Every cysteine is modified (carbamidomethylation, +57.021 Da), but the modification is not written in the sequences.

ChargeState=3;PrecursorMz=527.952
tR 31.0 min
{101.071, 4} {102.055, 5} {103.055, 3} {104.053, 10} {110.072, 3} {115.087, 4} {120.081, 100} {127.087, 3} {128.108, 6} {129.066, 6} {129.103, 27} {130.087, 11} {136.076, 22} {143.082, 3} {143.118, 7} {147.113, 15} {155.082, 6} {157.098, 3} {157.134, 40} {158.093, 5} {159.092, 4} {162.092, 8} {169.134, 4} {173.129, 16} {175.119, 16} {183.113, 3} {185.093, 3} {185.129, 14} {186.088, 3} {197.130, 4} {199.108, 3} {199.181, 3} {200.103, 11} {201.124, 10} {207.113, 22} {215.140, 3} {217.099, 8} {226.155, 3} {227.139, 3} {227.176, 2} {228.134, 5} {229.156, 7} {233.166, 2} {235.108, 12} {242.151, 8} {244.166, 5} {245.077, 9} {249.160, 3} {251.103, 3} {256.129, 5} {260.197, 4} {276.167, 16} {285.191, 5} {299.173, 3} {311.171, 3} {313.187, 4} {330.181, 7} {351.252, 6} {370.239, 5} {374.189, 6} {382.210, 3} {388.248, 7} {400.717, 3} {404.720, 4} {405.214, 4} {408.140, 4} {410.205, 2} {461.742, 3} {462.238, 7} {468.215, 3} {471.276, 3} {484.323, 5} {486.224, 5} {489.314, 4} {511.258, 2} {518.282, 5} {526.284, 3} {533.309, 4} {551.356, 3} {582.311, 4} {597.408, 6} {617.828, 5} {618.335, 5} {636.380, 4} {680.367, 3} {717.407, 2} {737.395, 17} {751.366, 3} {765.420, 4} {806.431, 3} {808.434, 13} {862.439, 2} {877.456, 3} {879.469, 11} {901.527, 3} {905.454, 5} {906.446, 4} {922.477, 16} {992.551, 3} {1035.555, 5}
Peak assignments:
- 175.119: y1 +R
- 276.167: y2 +T
- 405.214: y3 +E
- 533.309: y4 +K
- 680.367: y5 +F
- 737.395: y6 +G
- 808.434: y7 +A
- 404.720: y7^2
- 922.477: y8 +N
- 461.742: y8^2
- 1035.555: y9 +L
- 518.282: y9^2
- 582.311: y11^2 +GA
- 617.828: y12^2 +A
- 235.108: b2 +FS
- 158.093: y1-NH3
- 905.454: y8-NH3
- 217.099: b2-H2O
- 330.181: b3-H2O
- 207.113: a2
- 200.103: internal-AGA
- 242.151: internal-LAG
- 299.173: internal-ALN
- 313.187: internal-LAGA
- 462.238: internal-GFKE
- 102.055: imm E
- 120.081: imm F
- 618.335: y12^2 iso1
Candidate peptides:
1. FSLAGALNAGFKETR (99%)
PTMs: none | Molecular formula: C71H112N20O21 | Monoisotopic mass: 1580.8311 Da | Intensity explained: 43% | Bonds covered: 12 of 14 | From protein: Glial fibrillary acidic protein (GFAP, P14136) | Location: 52-66 | Observed mass: 1580.834 Da

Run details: The biological source of the sample is Homo sapiens. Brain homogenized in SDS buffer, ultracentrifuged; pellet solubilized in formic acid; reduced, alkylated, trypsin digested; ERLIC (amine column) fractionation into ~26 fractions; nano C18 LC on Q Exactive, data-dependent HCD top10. The sample: run type: fraction series; material: post-mortem brain tissue; clinical group: dementia; fraction: ERLIC fraction 04. Fragmentation method: HCD.